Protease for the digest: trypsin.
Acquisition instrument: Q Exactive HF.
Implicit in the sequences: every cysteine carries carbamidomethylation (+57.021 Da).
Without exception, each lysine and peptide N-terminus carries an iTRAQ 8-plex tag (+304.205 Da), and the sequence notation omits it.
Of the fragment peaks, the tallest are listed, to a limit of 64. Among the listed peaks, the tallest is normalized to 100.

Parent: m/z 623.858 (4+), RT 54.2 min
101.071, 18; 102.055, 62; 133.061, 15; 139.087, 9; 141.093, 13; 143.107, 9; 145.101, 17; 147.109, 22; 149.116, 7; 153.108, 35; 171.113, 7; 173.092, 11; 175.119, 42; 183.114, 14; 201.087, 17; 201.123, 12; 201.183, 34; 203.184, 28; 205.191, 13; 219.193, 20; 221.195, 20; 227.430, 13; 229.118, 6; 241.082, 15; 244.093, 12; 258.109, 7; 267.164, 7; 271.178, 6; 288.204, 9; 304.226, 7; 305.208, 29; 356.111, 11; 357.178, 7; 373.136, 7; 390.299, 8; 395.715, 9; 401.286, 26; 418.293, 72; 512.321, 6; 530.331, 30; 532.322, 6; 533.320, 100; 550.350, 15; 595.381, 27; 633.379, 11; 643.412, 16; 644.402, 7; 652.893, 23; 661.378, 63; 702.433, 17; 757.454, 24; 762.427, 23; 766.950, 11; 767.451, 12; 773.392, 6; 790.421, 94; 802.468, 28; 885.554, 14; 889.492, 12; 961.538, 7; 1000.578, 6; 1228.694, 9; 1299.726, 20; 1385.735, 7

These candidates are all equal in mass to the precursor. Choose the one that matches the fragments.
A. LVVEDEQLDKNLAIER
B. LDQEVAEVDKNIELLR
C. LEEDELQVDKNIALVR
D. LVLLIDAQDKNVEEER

B

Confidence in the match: very strong
Fragment annotation:
- 533.320: b2
- 790.421: b4
- 418.293: b1
- 661.378: b3
- 102.055: immonium E
- 175.119: y1
- 530.331: y4
- 802.468: y11^2
- 595.381: y7^2
- 401.286: y3
- 757.454: y6
- 652.893: y8^2
- 762.427: a4
- 101.071: immonium Q
- 702.433: y9^2
- 201.087: internal AE
- 643.412: y5
- 201.123: internal EV-CO
- 889.492: b5
- 767.451: y10^2 isotope
- 244.093: internal DQ
- 173.092: internal AE-CO
- 766.950: y10^2
- 633.379: a3
- 288.204: y2
- 390.299: a1
- 373.136: internal DQE
- 258.109: internal QE
- 171.113: internal VA
- 357.178: internal QEV
- 271.178: y2-NH3
- 229.118: internal EV
- 512.321: y4-H2O
- 773.392: b4-NH3